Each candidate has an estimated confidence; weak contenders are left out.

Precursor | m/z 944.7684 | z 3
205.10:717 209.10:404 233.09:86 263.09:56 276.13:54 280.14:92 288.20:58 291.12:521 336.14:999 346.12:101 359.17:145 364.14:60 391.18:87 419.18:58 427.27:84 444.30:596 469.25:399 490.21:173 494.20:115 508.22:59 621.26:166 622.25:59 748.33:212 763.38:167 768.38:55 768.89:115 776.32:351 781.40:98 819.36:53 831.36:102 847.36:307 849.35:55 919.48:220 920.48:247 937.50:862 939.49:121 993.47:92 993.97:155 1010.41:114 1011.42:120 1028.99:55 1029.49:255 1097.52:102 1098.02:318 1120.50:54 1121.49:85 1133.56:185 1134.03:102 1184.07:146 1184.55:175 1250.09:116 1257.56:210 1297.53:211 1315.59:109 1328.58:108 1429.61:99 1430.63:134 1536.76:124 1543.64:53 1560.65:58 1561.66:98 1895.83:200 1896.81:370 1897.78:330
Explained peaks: 444.30 y_3 | 937.50 y_8 | 469.25 y_8++ | 768.38 y_13++ | 993.47 y_17++ | 1028.99 y_18++ | 1097.52 y_19++ | 205.10 b_2 | 336.14 b_3 | 776.32 b_7 | 847.36 b_8 | 1010.41 b_9 | 1297.53 b_12 | 427.27 y_3-NH3 | 919.48 y_8-H2O | 819.36 a_8 | 209.10 internal-AH | 233.09 internal-MT | 263.09 internal-MM | 280.14 internal-AHA | 346.12 internal-MMT-H2O | 364.14 internal-MMT | 920.48 y_8-H2O iso1 | 993.97 y_17++ iso1 | 1011.42 b_9 iso1
Candidates:
  GFMMTAHAYTADQNLQDGPHSDLRR [90%]
Chemical formula: C119H182N38O39S2 | Theoretical neutral mass: 2831.2868 Da | Error: -1.2 ppm | Explained intensity: 53% | Cleavages seen: 9 of 24 | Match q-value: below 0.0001 | Neutral mass: 2831.283 Da

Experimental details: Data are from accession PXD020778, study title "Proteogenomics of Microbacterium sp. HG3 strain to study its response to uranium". This one is from Microbacterium sp. Experimental condition: strain: HG3. Proteins were cut into peptides with trypsin. These spectra were measured on Q Exactive HF.